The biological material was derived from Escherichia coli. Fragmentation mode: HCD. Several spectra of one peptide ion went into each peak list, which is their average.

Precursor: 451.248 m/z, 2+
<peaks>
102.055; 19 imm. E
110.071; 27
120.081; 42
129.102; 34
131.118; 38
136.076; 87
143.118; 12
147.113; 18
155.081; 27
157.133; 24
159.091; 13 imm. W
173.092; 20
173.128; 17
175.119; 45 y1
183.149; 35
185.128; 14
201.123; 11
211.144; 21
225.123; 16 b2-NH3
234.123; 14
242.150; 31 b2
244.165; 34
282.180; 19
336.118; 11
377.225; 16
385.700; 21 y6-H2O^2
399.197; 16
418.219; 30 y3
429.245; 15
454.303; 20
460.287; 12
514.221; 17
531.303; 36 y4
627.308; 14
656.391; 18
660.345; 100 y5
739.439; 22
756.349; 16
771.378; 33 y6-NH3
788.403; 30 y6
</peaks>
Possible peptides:
1. LQELGWR 0.99
PTMs: none
Formula: C41H64N12O11
Share of listed intensity explained: 36%
Backbone bonds with an ion: 5 of 6
From protein: DNA mismatch endonuclease Vsr (vsr, P09184)